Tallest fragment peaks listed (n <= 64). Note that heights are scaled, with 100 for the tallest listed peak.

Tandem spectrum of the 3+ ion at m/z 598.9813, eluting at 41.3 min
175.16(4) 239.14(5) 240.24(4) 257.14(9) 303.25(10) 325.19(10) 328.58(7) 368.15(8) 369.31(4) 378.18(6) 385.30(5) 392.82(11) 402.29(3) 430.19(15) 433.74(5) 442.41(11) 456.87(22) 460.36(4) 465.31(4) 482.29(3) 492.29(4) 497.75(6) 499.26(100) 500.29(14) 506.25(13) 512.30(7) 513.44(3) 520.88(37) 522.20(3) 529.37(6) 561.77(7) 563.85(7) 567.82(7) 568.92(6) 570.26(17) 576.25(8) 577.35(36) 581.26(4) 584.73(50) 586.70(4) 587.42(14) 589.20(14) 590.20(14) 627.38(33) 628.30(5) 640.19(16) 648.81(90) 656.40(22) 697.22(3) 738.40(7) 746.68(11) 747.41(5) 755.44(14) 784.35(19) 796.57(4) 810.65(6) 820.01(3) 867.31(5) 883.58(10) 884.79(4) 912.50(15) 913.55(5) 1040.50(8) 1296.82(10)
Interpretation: (tmt)-AEPEQQQQQPVQR (confidence 99%)
PTMs: a TMT 6/10/11-plex tag on the N-terminus
Chemical formula: C72[13C]4H124N23[15N]O26
Error: -0.1 ppm
Intensity explained: 67%
Cleavages seen: 9 of 12
Organism: Paratrimastix pyriformis
Neutral mass: 1793.922 Da
Residues whose order the peaks leave open: A1-E2, P3-E4, P10-V11
Fragment ions: 175.16 y1, 303.25 y2, 499.26 y4, 627.38 y5, 755.44 y6, 378.18 y6++, 883.58 y7, 442.41 y7++, 506.25 y8++, 570.26 y9++, 430.19 b2, 656.40 b4, 784.35 b5, 392.82 b5++, 912.50 b6, 456.87 b6++, 1040.50 b7, 520.88 b7++, 584.73 b8++, 1296.82 b9, 648.81 b9++, 746.68 b11++, 385.30 y3-NH3, 482.29 y4-NH3, 500.29 y4 13C, 628.30 y5 13C, 913.55 b6 13C

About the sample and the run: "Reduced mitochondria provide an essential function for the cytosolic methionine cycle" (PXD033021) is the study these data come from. Source species: Paratrimastix pyriformis. Conditions of this sample: material: cells; tmt channels: differential centrifugation subcellular fractions (LOPIT). enzyme=trypsin. Instrument: Orbitrap Fusion; fragmentation: CID. Fragment tolerance: 0.5 m/z.